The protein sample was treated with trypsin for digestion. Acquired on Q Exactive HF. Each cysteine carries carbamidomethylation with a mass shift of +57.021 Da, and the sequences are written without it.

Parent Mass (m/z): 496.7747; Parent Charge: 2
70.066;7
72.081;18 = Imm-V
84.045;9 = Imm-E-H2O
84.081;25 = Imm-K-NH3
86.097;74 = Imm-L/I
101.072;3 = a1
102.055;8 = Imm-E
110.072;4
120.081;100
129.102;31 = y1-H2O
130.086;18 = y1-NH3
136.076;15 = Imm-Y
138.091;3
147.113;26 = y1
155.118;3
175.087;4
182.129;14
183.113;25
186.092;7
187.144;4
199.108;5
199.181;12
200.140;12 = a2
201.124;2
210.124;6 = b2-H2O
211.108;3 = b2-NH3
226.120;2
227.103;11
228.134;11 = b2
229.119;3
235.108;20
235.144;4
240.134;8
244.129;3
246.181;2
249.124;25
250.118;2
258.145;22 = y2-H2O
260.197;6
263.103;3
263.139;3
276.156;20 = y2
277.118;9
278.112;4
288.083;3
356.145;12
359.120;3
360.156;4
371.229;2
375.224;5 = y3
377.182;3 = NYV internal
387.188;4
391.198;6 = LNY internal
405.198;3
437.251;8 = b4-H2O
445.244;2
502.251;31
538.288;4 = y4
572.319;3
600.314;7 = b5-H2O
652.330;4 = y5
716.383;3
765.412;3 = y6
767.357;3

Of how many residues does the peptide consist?
8 residues in total.

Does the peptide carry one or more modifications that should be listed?
None.

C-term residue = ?
That is lysine (K).

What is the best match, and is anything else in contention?
QVLNYVEK 0.99

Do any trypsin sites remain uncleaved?
No.

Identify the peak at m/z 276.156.
The peak at m/z 276.156 is assigned to y2, which represents the last 2 residues (EK), charge 1+.

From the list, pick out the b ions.
b2.